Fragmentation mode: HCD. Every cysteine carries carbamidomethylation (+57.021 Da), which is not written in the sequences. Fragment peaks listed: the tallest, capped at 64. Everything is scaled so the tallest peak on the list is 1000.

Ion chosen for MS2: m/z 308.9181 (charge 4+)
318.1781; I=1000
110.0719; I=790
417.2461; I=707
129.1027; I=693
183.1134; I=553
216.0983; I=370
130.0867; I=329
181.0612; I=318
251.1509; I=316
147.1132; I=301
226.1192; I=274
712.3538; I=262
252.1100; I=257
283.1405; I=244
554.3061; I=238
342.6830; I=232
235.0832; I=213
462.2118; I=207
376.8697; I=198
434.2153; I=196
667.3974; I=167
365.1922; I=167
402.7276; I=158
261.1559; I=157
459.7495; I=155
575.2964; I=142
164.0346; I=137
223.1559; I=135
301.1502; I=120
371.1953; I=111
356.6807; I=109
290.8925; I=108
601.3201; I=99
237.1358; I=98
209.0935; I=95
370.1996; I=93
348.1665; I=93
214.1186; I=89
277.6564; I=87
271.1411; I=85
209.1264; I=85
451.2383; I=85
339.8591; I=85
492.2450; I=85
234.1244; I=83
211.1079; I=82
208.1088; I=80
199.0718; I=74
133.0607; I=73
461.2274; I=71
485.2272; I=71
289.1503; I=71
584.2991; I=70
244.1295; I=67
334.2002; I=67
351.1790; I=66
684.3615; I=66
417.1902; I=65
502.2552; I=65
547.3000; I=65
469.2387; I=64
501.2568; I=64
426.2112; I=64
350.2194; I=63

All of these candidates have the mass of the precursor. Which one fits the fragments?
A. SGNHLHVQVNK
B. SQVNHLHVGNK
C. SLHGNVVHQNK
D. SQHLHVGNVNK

B. Ion matches (b and y): 2 for A, 12 for B, 2 for C and 4 for D.

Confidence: near certain
Matched peaks:
110.0719: Imm-H
129.1027: y1-H2O
130.0867: y1-NH3
147.1132: y1
199.0718: b2-NH3
209.1264: y4++
214.1186: internal VN
216.0983: b2
223.1559: internal HL-CO
237.1358: internal HV
244.1295: y2-NH3
251.1509: internal HL
252.1100: internal NH
261.1559: y2
271.1411: internal VGN
277.6564: y5++
301.1502: y3-NH3
318.1781: y3
334.2002: y6++
339.8591: y9+++
350.2194: internal LHV
351.1790: internal VNH
365.1922: internal NHL
402.7276: y7++
417.2461: y4
451.2383: y8-NH3++
459.7495: y8++
502.2552: internal NHLH
554.3061: y5